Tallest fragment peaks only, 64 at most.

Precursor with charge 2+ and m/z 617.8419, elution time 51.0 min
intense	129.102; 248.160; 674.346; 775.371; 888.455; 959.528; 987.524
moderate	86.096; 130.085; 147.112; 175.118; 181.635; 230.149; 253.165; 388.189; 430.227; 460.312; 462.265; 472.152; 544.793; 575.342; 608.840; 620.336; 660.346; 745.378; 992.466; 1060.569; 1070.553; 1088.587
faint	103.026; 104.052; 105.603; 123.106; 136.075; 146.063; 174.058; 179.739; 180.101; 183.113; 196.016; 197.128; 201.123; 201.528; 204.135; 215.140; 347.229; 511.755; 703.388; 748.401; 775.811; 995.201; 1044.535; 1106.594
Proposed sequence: IRFQDDLVTK (prob. 99%)
Formula: C55H91N15O17; Precursor mass error: -2.0 ppm; Intensity explained: 71%; Bond coverage: 5 of 9; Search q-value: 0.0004; Protein's organism: Arabidopsis thaliana; Neutral mass: 1233.669 Da; Order not shown by the fragments: I1-D5
Assignments: 147.112 -> y1, 248.160 -> y2, 347.229 -> y3, 460.312 -> y4, 575.342 -> y5, 660.346 -> b5, 775.371 -> b6, 388.189 -> b6++, 888.455 -> b7, 987.524 -> b8, 1088.587 -> b9, 544.793 -> b9++, 129.102 -> y1-H2O, 130.085 -> y1-NH3, 230.149 -> y2-H2O, 253.165 -> b2-NH3, 1070.553 -> b9-H2O, 959.528 -> a8, 608.840 -> precursor-H2O++, 183.113 -> VT-H2O internal, 201.123 -> VT internal, 86.096 -> Imm-L/I

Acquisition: The sample is from Arabidopsis thaliana. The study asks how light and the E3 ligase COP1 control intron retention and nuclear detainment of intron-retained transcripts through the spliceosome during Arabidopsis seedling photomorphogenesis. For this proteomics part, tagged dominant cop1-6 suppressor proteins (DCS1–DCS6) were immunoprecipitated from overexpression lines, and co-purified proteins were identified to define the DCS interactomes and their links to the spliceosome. Experimental condition: genotype: DCS2 overexpression (YFP tag); treatment: immunoprecipitation bait DCS2 (YFP tag). The protease here was trypsin. Mass spectrometer Orbitrap Fusion, fragmentation HCD.